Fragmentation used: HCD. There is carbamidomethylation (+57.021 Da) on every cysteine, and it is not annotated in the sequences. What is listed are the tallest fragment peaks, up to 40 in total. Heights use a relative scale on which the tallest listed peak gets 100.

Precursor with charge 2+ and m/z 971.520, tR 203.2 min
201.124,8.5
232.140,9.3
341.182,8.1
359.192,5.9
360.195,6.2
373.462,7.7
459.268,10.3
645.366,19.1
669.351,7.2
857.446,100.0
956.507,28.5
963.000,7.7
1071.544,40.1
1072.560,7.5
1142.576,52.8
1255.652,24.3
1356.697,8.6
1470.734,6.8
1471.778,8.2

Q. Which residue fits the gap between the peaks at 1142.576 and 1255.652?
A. The spacing comes out at 113.076. That corresponds to leucine or isoleucine (L/I), residue mass 113.084.

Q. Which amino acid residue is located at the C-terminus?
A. Arginine (R)

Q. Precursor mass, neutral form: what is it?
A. 1941.025 Da, which is the difference m/z − 1.00728 multiplied by 2.

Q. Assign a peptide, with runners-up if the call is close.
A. SLGTLNTLADVPDSVVQGR [secure, 99%]

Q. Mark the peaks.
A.
232.140 → y2+ +GR
360.195 → y3+ +Q
459.268 → y4+ +V
645.366 → y6+ +SV
857.446 → y8+ +PD
956.507 → y9+ +V
1071.544 → y10+ +D
1142.576 → y11+ +A
1255.652 → y12+ +L
1356.697 → y13+ +T
1470.734 → y14+ +N
201.124 → b2+ +SL
359.192 → b4+ +GT
341.182 → b4-H2O+
669.351 → b7-H2O+
963.000 → prec-NH3++

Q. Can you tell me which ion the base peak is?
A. Peak at m/z 857.446, assigned y8+: the last 8 residues (PDSVVQGR), charge 1+.